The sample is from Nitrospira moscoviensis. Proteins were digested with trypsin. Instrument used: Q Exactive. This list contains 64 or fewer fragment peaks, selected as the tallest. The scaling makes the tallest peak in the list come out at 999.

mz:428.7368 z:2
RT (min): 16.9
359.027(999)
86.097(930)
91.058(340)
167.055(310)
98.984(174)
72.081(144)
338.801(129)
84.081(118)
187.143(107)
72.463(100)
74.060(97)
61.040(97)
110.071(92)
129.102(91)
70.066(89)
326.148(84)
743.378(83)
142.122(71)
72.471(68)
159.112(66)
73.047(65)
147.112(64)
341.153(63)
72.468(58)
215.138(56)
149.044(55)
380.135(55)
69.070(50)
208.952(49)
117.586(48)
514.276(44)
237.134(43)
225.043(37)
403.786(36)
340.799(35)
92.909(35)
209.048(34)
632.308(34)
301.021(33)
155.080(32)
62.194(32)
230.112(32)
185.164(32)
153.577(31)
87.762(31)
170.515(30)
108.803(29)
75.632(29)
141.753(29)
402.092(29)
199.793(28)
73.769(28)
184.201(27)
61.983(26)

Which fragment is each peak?
147.112: y1, 514.276: y4, 743.378: y6, 215.138: b2, 129.102: y1-H2O, 187.143: a2, 72.081: immonium V, 74.060: immonium T, 84.081: immonium K-NH3, 86.097: immonium L/I, 110.071: immonium H

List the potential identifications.
ITQMHVK - 90%

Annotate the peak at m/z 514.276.
Assignment for m/z 514.276: y4, i.e. the last 4 residues (MHVK), charge 1+.